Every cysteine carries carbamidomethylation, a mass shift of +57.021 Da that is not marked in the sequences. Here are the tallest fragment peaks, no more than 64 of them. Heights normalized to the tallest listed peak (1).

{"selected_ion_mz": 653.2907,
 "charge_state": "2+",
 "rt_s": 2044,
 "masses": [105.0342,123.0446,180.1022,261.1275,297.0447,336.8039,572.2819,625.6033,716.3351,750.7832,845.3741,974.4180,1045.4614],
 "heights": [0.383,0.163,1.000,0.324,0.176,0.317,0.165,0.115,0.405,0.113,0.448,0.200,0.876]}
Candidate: LM[Oxidation]AEEGSPDANR [fairly confident, 90%]
Molecular formula: C51H84N16O22S; Theoretical neutral mass: 1304.5667 Da; Precursor mass error: +0.1 ppm; Matched intensity: 52%; Bond coverage: 5 of 11; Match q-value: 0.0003; Precursor neutral mass: 1304.567 Da
Peak identities:
| m/z | ion |
|---|---|
| 261.1275 | b2 |
| 572.2819 | y5 |
| 716.3351 | y7 |
| 845.3741 | y8 |
| 974.4180 | y9 |
| 1045.4614 | y10 |

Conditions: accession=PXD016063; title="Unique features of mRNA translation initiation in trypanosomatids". Species listed for the study: Leishmania tarentolae and Trypanosoma cruzi strain CL Brener. Digestion was done with trypsin. Data acquired on Q Exactive.